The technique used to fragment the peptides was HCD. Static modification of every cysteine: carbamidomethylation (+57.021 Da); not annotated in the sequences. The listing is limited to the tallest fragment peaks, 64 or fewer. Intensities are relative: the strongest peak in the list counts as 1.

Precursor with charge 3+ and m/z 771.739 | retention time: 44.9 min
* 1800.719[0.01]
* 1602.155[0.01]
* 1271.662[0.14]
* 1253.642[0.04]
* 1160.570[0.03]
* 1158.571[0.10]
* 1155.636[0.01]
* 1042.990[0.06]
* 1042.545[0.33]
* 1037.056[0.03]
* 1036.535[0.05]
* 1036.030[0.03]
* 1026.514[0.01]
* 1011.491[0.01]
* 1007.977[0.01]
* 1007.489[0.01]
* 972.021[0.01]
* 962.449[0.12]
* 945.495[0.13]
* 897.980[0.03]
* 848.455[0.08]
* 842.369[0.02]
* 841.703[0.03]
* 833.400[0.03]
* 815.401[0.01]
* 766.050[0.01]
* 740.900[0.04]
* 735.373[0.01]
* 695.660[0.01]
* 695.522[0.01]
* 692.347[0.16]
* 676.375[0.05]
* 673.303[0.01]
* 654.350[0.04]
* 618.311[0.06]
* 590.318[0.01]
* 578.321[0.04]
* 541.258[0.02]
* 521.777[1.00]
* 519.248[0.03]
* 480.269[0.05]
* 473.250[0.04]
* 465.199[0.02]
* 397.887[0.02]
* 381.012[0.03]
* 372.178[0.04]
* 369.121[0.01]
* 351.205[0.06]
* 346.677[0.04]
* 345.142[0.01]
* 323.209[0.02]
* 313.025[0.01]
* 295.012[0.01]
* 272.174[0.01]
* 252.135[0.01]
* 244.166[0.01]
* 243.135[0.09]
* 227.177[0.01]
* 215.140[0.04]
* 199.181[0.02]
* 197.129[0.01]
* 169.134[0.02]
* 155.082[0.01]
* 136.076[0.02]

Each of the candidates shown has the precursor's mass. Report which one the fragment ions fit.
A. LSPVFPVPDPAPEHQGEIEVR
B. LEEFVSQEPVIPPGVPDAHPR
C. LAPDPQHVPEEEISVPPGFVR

Answer: B

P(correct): 99%
Peaks accounted for: int(PG) 155.08; int(PV-CO) 169.13; int(PV) 197.13; a2 215.14; b2 243.14; int(PPG) 252.14; y2 272.17; int(SQE) 345.14; y6^2+ 346.68; int(PPGV) 351.21; b3 372.18; y9^2+ 473.25; y4 480.27; b4 519.25; y10^2+ 521.78; y11^2+ 578.32; a5 590.32; b5 618.31; y13^2+ 676.38; y6 692.35; y14^2+ 740.90; parent-NH3^3+ 766.05; b7-H2O 815.40; b7 833.40; y16^2+ 848.46; y17^2+ 897.98; y9 945.50; b8 962.45; y19^2+ 1036.03; y19^2+ isotope 1036.54; y10 1042.55; y11 1155.64; b10 1158.57; b11-H2O 1253.64; b11 1271.66